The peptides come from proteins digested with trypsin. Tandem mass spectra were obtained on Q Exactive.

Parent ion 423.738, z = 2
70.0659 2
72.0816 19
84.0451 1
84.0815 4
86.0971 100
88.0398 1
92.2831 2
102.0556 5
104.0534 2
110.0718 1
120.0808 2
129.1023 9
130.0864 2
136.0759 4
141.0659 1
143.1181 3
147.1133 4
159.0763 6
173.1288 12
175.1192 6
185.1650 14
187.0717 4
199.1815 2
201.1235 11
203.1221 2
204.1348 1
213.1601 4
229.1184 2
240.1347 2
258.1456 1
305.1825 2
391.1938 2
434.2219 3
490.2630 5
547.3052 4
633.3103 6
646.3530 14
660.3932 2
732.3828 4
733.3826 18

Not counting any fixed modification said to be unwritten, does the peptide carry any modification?
No, there is none to report.

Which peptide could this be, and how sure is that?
{"ISGVVSER": 0.98}

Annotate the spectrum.
86.0971 is immonium L/I | 72.0816 is immonium V | 733.3826 is y(7) | 646.3530 is y(6) | 173.1288 is a(2) | 201.1235 is b(2) | 175.1192 is y(1) | 490.2630 is y(4) | 102.0556 is immonium E | 391.1938 is y(3) | 240.1347 is b(3)-18 | 258.1456 is b(3) | 84.0451 is immonium E-18

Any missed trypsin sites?
Missed cleavages: none.

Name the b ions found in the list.
b2 and b3.